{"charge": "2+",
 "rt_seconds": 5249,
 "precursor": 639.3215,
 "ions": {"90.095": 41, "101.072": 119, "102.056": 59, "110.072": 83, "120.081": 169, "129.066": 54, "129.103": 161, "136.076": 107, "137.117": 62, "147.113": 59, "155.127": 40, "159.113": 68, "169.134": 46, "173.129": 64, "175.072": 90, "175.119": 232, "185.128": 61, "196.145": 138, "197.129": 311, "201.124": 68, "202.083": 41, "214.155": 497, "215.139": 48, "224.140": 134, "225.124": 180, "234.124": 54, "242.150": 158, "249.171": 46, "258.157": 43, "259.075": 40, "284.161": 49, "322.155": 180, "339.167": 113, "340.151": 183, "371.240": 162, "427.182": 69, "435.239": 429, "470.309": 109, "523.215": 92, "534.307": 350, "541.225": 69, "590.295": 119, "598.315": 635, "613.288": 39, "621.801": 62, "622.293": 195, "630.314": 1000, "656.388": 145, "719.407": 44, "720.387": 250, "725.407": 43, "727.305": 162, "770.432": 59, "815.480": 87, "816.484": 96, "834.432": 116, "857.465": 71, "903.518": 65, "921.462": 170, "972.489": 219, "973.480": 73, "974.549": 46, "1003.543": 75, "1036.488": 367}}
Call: QLDSNWVLM(ox)R 99%
Molecular formula: C55H88N16O17S; Calculated monoisotopic mass: 1276.6234 Da; Precursor mass error: +3.9 ppm; Intensity explained: 61%; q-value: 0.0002; Neutral mass: 1276.628 Da
Ions assigned: 630.314 (precursor-18^2), 214.155 (a2), 435.239 (y3), 1036.488 (y8), 534.307 (y4), 720.387 (y5), 175.119 (y1), 972.489 (y8-64), 340.151 (b3-17), 225.124 (b2-17), 322.155 (y2), 921.462 (y7), 371.240 (y3-64), 727.305 (b6-17), 242.150 (b2), 656.388 (y5-64), 224.140 (b2-18), 101.072 (a1), 834.432 (y6), 339.167 (b3-18), 470.309 (y4-64), 857.465 (y7-64), 541.225 (b5-17), 427.182 (b4-17), 770.432 (y6-64), 258.157 (y2-64), 202.083 (int SN)

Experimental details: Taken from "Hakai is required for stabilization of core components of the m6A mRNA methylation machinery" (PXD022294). This one is from Drosophila melanogaster. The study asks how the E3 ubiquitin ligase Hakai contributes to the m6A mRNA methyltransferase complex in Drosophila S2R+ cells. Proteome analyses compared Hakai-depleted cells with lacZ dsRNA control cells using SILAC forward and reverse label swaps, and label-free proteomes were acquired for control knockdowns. Experimental condition: strain: S2R+; material: cells; silac mix: Hakai knockdown (heavy) vs lacZ control knockdown (light), forward. The digestion used trypsin. The measurements used Q Exactive Plus as the mass spectrometer and HCD for fragmentation.